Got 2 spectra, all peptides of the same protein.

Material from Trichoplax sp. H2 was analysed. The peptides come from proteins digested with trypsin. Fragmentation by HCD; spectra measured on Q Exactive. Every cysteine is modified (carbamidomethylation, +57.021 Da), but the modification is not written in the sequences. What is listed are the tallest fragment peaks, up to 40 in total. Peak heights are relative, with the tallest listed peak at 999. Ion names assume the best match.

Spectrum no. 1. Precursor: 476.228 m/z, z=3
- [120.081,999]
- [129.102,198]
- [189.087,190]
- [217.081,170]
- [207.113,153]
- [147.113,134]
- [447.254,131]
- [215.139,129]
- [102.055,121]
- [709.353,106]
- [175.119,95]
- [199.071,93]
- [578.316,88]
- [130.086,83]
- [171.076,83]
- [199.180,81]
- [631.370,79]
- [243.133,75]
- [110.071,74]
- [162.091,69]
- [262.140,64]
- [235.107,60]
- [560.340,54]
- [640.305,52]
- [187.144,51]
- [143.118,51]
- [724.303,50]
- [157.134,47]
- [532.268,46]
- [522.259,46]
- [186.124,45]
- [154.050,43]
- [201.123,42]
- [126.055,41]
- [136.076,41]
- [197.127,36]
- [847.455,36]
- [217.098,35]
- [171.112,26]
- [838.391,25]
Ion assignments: {"y1": 147.113, "y2": 262.140, "y4": 447.254, "y5": 560.340, "y6": 631.370, "y8": 847.455, "y10 2+": 532.268, "y12 2+": 640.305, "b2": 235.107, "y1-H2O": 129.102, "y1-NH3": 130.086, "b2-H2O": 217.098, "a2": 207.113, "int. LG-CO": 143.118, "int. LG": 171.112, "int. GK": 186.124, "int. SE-CO": 189.087, "int. SE-H2O": 199.071, "int. SE": 217.081, "imm. E": 102.055, "imm. F": 120.081}
Shortlist:
1) FSESESEALGKDK [very strong]

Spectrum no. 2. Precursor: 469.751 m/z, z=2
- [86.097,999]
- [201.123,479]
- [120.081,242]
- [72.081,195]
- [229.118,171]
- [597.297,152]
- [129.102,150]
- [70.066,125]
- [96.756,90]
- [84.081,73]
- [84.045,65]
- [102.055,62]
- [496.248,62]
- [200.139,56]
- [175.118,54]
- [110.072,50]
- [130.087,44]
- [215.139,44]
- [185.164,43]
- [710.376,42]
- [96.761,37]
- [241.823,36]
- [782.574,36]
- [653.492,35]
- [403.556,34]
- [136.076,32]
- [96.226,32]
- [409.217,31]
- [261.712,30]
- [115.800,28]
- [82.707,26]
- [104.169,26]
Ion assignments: {"y1": 175.118, "y3": 409.217, "y4": 496.248, "y5": 597.297, "y6": 710.376, "b2": 229.118, "a2": 201.123, "int. LT": 215.139, "imm. L/I": 86.097, "imm. F": 120.081}
Shortlist:
1) DLLTSFSR [very strong]

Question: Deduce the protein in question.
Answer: Clu domain-containing protein (TRIADDRAFT_28748, B3S4I9, Trichoplax adhaerens).

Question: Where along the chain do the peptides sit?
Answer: DLLTSFSR (75-82), FSESESEALGKDK (651-663).

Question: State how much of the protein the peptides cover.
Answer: 2% (21 of 1137 residues).